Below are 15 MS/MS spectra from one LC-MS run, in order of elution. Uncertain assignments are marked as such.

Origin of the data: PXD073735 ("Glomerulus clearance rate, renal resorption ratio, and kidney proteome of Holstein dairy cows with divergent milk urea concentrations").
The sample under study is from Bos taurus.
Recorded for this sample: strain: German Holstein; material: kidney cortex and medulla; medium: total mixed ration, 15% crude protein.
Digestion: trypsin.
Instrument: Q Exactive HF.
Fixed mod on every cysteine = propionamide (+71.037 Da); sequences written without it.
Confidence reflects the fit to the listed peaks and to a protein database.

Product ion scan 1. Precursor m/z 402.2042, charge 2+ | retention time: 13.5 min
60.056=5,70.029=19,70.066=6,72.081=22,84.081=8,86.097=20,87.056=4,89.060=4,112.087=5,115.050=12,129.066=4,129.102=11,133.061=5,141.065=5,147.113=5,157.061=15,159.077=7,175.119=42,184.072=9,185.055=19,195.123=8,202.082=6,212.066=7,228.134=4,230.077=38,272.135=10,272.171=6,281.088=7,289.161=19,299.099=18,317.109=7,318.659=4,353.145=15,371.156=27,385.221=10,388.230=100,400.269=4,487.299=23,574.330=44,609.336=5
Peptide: DGGSPSKR - 25%
Peaks accounted for:
60.056=5 n/a,70.029=19 n/a,70.066=6 immonium P,72.081=22 n/a,84.081=8 immonium K-NH3,86.097=20 n/a,87.056=4 n/a,89.060=4 n/a,112.087=5 immonium R-NH3,115.050=12 n/a,129.066=4 n/a,129.102=11 n/a,133.061=5 n/a,141.065=5 n/a,147.113=5 n/a,157.061=15 n/a,159.077=7 n/a,175.119=42 y1,184.072=9 n/a,185.055=19 n/a,195.123=8 n/a,202.082=6 a3,212.066=7 b3-H2O,228.134=4 n/a,230.077=38 b3,272.135=10 n/a,272.171=6 n/a,281.088=7 n/a,289.161=19 n/a,299.099=18 b4-H2O,317.109=7 b4,318.659=4 n/a,353.145=15 n/a,371.156=27 n/a,385.221=10 n/a,388.230=100 n/a,400.269=4 n/a,487.299=23 y4,574.330=44 y5,609.336=5 n/a

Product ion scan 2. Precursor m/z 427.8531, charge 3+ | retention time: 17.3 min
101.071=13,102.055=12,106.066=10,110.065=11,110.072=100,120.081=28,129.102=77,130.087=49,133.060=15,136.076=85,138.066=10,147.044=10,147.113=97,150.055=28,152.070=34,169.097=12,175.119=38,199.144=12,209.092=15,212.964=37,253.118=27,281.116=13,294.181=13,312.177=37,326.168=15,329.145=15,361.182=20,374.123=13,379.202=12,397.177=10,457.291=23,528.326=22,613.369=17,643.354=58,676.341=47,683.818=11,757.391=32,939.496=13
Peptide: unknown

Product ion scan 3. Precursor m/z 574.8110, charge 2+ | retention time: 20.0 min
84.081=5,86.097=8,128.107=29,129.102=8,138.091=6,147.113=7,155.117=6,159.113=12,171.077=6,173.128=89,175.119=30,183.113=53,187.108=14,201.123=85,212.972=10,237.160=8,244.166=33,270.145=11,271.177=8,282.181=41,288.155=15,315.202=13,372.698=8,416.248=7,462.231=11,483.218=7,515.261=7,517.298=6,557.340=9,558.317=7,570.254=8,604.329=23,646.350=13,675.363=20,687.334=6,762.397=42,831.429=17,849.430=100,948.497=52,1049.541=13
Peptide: VTSSEKSVSPK - 85%
Elemental formula: C48H85N13O19
Calculated monoisotopic mass: 1147.6085 Da
Share of listed intensity explained: 49%
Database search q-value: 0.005
Order not shown by the fragments: S4-K6, S7-S9
Peaks accounted for:
84.081=5 immonium K-NH3,86.097=8 n/a,128.107=29 n/a,129.102=8 y1-H2O,138.091=6 n/a,147.113=7 y1,155.117=6 n/a,159.113=12 internal SV-CO,171.077=6 n/a,173.128=89 a2,175.119=30 n/a,183.113=53 b2-H2O,187.108=14 internal SV,201.123=85 b2,212.972=10 n/a,237.160=8 n/a,244.166=33 y2,270.145=11 b3-H2O,271.177=8 n/a,282.181=41 n/a,288.155=15 b3,315.202=13 internal KSV,372.698=8 n/a,416.248=7 n/a,462.231=11 n/a,483.218=7 n/a,515.261=7 n/a,517.298=6 y5,557.340=9 n/a,558.317=7 n/a,570.254=8 n/a,604.329=23 n/a,646.350=13 n/a,675.363=20 n/a,687.334=6 n/a,762.397=42 n/a,831.429=17 n/a,849.430=100 n/a,948.497=52 y9,1049.541=13 y10

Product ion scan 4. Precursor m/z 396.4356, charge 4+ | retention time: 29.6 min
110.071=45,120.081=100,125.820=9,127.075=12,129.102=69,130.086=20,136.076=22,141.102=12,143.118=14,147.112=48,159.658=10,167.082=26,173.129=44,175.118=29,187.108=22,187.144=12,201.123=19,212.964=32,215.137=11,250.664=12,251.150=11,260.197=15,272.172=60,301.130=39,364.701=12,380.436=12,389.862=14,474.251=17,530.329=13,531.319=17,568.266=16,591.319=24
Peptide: unidentified

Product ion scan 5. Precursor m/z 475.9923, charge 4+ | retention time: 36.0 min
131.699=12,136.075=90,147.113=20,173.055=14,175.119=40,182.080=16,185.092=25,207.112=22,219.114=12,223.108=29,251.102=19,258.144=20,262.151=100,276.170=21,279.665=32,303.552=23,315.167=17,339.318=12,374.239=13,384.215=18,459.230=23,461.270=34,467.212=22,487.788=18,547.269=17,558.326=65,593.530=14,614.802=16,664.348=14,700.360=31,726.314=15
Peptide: KFAGPYDKGEYSPSVQK - 90%
Elemental formula: C87H129N21O27
Calculated monoisotopic mass: 1899.9367 Da
Share of listed intensity explained: 42%
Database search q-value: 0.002
Order not shown by the fragments: K1-F2, A3-Y6, D7-E10, Y11-S12, V15-Q16
Peaks accounted for:
131.699=12 n/a,136.075=90 immonium Y,147.113=20 y1,173.055=14 n/a,175.119=40 n/a,182.080=16 n/a,185.092=25 n/a,207.112=22 n/a,219.114=12 n/a,223.108=29 n/a,251.102=19 n/a,258.144=20 y2-NH3,262.151=100 n/a,276.170=21 b2,279.665=32 y5²⁺,303.552=23 n/a,315.167=17 internal KGE,339.318=12 n/a,374.239=13 y3,384.215=18 n/a,459.230=23 n/a,461.270=34 y4,467.212=22 n/a,487.788=18 n/a,547.269=17 b10²⁺,558.326=65 y5,593.530=14 n/a,614.802=16 n/a,664.348=14 b6,700.360=31 n/a,726.314=15 n/a

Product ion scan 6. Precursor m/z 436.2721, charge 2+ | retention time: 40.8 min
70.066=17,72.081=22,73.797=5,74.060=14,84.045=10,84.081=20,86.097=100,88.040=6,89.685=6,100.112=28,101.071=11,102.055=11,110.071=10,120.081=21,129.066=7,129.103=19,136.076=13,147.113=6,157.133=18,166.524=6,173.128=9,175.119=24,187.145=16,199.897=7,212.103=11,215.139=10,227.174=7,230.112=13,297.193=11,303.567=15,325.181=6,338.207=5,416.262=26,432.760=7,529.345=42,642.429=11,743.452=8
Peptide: GATLILQR - 90%
Elemental formula: C38H70N12O11
Calculated monoisotopic mass: 870.5287 Da
Share of listed intensity explained: 52%
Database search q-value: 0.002
Order not shown by the fragments: G1-A2, L6-Q7
Peaks accounted for:
70.066=17 n/a,72.081=22 n/a,73.797=5 n/a,74.060=14 immonium T,84.045=10 immonium Q-NH3,84.081=20 n/a,86.097=100 immonium L/I,88.040=6 n/a,89.685=6 n/a,100.112=28 n/a,101.071=11 a2,102.055=11 n/a,110.071=10 n/a,120.081=21 n/a,129.066=7 b2,129.103=19 n/a,136.076=13 n/a,147.113=6 n/a,157.133=18 n/a,166.524=6 n/a,173.128=9 n/a,175.119=24 y1,187.145=16 internal TL-CO,199.897=7 n/a,212.103=11 b3-H2O,215.139=10 internal TL,227.174=7 internal LI,230.112=13 b3,297.193=11 n/a,303.567=15 n/a,325.181=6 n/a,338.207=5 n/a,416.262=26 y3,432.760=7 n/a,529.345=42 y4,642.429=11 y5,743.452=8 n/a

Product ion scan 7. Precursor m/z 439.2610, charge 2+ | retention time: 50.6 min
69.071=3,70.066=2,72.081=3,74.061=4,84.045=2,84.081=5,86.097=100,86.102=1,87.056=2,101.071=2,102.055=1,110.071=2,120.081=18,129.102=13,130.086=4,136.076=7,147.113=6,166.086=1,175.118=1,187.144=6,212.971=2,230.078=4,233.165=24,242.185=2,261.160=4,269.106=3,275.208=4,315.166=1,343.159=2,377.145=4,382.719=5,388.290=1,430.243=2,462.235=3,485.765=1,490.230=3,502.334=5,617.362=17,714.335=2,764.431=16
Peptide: no confident match

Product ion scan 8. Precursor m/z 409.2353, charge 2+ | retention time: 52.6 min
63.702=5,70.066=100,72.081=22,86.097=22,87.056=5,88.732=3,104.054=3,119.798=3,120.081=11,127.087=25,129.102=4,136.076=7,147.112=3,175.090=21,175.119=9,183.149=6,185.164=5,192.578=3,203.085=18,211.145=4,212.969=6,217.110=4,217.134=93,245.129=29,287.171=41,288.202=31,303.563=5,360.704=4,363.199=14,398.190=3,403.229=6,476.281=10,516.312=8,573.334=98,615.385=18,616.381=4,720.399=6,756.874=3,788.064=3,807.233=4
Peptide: no confident match

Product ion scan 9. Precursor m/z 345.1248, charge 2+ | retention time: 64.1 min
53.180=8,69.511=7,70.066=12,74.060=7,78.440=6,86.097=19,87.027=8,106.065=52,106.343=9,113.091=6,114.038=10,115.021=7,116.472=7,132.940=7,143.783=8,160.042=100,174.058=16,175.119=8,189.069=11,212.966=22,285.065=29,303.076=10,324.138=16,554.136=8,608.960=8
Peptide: unidentified

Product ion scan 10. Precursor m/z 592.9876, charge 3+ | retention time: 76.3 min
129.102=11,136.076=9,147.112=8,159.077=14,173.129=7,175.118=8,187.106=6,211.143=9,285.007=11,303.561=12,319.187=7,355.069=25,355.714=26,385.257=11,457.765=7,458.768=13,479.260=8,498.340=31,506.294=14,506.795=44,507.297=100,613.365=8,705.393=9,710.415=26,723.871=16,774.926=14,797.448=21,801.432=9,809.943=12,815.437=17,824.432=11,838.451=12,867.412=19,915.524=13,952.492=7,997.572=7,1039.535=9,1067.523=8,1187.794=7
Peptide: unknown

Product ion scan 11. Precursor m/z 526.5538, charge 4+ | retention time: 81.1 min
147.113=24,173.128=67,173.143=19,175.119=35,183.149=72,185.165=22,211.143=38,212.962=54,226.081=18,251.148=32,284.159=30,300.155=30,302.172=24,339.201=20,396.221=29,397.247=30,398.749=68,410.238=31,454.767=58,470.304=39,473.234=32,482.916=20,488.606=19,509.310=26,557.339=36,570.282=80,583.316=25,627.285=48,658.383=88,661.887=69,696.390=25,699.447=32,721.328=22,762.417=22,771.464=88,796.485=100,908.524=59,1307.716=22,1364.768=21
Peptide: unassigned

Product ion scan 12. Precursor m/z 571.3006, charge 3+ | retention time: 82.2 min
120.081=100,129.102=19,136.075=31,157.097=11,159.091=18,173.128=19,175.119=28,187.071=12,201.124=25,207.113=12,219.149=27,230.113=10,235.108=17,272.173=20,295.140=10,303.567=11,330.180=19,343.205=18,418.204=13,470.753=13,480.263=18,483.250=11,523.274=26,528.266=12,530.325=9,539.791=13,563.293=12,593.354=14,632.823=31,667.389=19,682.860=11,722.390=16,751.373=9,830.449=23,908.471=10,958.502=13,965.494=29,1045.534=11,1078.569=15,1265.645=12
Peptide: no reliable match

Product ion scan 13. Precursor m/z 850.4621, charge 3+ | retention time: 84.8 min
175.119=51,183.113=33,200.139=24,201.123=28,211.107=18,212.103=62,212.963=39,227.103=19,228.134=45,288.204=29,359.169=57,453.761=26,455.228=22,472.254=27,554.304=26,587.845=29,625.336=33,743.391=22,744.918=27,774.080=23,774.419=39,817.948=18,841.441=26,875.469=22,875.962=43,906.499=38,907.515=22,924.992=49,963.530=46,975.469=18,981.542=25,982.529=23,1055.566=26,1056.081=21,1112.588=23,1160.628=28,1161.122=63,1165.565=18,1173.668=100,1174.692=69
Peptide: no confident match

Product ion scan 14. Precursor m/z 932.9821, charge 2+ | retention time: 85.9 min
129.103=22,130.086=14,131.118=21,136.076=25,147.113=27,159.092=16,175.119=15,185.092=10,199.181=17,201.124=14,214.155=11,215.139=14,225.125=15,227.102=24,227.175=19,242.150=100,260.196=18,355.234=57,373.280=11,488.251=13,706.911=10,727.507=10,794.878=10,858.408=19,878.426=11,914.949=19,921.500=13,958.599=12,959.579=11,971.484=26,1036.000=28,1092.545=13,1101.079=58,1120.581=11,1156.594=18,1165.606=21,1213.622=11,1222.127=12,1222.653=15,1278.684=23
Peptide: no peptide assigned

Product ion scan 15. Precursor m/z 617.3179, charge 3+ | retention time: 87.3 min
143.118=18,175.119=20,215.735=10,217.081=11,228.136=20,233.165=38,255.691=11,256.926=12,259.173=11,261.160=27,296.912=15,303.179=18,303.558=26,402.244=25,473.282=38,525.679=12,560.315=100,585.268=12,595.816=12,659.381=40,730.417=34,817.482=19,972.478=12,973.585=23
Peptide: unknown